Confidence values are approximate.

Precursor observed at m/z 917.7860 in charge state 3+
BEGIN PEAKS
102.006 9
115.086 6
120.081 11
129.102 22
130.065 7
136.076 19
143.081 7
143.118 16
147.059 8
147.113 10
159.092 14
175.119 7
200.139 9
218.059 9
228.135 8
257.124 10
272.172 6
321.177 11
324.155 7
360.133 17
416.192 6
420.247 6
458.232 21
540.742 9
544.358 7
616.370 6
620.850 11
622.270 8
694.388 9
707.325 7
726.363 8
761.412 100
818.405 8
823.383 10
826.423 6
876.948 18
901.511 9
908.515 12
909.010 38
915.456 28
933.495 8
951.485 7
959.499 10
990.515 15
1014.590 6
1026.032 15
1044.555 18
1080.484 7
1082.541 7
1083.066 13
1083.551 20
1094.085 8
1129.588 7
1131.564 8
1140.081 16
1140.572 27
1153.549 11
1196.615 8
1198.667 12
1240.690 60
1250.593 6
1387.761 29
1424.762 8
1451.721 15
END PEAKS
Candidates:
  AANCLNNANITTVGQLAMKSESEMLK, probability 99%
Mods: none
Molecular formula: C113H195N33O40S3
Monoisotopic mass: 2750.3401 Da
Precursor mass error: -1.4 ppm
Bonds covered: 16 of 25
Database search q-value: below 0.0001
Protein: DNA-directed RNA polymerase subunit alpha (rpoA, B2UL53)
Position in protein: 283-308
Taxon: Akkermansia muciniphila
Marked peaks:
  115.086 a2
  129.102 y1-H2O
  143.081 b2
  147.113 y1
  257.124 b3
  360.133 b4
  726.363 y13^2
  823.383 y7
  826.423 y15^2
  876.948 y16^2
  933.495 y17^2
  951.485 y8
  990.515 y18^2
  1026.032 y19^2
  1082.541 y9
  1083.066 y20^2
  1131.564 y21-NH3^2
  1140.081 y21^2
  1153.549 y10
  1196.615 y22^2
  1451.721 y13
Likely co-fragmented peptide: GLPYKSFDGNGNYAVGISDQSIFPEIELDQIKR (4+), giving y1 175.119, y4 544.358, y7 901.511, y8 1014.590, y10 1240.690, y11 1387.761

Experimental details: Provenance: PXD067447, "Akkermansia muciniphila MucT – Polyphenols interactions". Taxonomy: Akkermansia muciniphila ATCC BAA-835. Digest: trypsin. Instrument and fragmentation method: Orbitrap Exploris 480, HCD.